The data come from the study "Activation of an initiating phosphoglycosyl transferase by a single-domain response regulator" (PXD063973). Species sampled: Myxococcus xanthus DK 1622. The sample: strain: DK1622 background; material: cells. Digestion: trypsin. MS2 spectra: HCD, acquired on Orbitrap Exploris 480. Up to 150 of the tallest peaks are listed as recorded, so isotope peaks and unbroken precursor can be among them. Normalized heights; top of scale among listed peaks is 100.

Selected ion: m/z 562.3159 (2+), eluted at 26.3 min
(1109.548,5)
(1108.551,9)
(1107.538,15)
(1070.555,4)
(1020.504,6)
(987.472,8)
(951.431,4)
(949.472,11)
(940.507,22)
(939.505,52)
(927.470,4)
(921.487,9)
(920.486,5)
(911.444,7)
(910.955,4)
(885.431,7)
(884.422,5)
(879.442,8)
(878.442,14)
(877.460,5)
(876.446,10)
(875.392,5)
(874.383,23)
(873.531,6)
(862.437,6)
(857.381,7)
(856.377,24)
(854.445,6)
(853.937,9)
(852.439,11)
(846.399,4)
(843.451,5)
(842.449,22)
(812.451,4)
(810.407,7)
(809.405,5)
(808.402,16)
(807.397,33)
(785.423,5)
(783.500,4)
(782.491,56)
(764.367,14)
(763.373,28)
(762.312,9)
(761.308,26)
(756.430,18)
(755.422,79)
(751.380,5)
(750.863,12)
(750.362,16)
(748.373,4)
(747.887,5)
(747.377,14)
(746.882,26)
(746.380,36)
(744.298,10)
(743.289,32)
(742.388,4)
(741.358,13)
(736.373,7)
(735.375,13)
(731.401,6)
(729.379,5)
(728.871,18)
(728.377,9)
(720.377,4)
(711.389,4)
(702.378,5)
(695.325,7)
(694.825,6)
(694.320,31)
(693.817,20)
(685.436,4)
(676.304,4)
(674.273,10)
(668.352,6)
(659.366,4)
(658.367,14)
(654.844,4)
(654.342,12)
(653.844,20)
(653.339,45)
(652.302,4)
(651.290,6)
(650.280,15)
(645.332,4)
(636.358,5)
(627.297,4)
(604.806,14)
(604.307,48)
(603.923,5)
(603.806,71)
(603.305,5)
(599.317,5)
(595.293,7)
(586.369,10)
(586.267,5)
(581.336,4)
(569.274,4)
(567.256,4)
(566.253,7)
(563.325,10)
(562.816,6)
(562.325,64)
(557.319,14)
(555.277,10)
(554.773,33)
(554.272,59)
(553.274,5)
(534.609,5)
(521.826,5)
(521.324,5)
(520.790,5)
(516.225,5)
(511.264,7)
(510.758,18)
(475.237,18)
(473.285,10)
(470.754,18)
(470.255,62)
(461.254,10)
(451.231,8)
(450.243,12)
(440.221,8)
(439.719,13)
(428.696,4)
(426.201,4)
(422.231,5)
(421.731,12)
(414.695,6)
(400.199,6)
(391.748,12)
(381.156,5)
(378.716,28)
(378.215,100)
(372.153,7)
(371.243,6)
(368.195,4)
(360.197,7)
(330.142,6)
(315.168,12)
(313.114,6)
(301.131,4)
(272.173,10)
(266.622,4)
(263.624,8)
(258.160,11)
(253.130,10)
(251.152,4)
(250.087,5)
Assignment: ALPSPTWVPR
Confidence: near certain, 99%
PTMs: none
Monoisotopic mass: 1122.6186 Da
Matched intensity: 26%
Cleavages seen: 7 of 9
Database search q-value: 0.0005
From protein: Nucleoside triphosphate pyrophosphohydrolase (MXAN_4741, Q1D370)
Position in protein: 274-283
Species: Myxococcus xanthus
Order not fixed by the main ion series: A1-L2, P9-R10
Identified fragments: 272.173 (y2 +PR) | 371.243 (y3 +V) | 557.319 (y4 +W) | 658.367 (y5 +T) | 755.422 (y6 +P) | 378.215 (y6 2+) | 842.449 (y7 +S) | 421.731 (y7 2+) | 939.505 (y8 +P) | 470.255 (y8 2+) | 921.487 (y8-H2O) | 461.254 (y8-H2O 2+) | 735.375 (b7-H2O) | 569.274 (PSPTW internal) | 378.716 (y6 2+ iso1) | 422.231 (y7 2+ iso1) | 470.754 (y8 2+ iso1) | 659.366 (y5 iso1) | 736.373 (b7-H2O iso1) | 756.430 (y6 iso1) | 843.451 (y7 iso1) | 940.507 (y8 iso1)